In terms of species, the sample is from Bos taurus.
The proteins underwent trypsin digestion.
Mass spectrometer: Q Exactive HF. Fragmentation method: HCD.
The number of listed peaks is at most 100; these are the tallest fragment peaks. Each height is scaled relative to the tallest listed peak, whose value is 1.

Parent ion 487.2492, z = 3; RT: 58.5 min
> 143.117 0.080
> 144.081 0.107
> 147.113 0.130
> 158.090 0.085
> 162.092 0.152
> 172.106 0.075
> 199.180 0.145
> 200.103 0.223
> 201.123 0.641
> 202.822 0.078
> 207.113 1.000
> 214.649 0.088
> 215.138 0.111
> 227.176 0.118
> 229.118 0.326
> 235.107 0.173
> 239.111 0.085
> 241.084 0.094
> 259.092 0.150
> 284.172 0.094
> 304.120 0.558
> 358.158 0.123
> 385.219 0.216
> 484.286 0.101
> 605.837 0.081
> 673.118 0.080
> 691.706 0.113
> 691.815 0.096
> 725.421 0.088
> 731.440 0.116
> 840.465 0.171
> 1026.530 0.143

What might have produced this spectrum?
1) SFAQWDQLVTHK (99%)

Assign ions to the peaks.
207.113 a2; 385.219 y3; 235.107 b2; 1026.530 y8; 147.113 y1; 484.286 y4; 284.172 y2

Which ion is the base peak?
The annotation at m/z 207.113 is a2, which stands for the first 2 residues (SF), charge 1+, minus CO.

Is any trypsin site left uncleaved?
The peptide contains none.

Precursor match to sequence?
Since the calculated m/z is 487.2491, the error works out to +0.1 ppm.

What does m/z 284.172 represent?
Ion: y2. m/z: 284.172. Corresponds to the last 2 residues (HK), charge 1+.